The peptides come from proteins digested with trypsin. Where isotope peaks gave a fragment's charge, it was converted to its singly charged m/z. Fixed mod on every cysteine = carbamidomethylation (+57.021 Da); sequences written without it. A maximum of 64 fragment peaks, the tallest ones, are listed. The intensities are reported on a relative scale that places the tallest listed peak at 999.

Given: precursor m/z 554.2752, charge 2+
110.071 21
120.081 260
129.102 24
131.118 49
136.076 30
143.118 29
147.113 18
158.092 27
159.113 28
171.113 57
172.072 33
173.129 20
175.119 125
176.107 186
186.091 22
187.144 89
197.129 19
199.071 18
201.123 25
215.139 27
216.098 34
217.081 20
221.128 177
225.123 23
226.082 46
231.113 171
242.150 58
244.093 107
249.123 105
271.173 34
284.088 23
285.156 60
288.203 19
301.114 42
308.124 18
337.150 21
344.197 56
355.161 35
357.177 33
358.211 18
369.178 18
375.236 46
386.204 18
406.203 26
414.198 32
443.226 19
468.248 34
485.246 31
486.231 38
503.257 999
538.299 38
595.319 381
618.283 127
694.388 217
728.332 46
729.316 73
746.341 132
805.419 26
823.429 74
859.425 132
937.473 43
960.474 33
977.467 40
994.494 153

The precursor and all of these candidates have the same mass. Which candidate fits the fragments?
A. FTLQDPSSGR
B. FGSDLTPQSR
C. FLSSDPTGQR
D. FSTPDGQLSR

The answer is A, FTLQDPSSGR. Looking at matched b and y ions, we get 8 for A, 2 for B, 2 for C and 3 for D.

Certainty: 99%
Interpreted peaks:
175.119  y1
406.203  y4
503.257  y5
618.283  y6
746.341  y7
859.425  y8
960.474  y9
249.123  b2
158.092  y1-NH3
485.246  y5-H2O
486.231  y5-NH3
728.332  y7-H2O
729.316  y7-NH3
231.113  b2-H2O
344.197  b3-H2O
221.128  a2
187.144  internal TL-CO
197.129  internal TL-H2O
215.139  internal TL
216.098  internal QD-CO
242.150  internal LQ
244.093  internal QD
357.177  internal LQD
120.081  imm(F)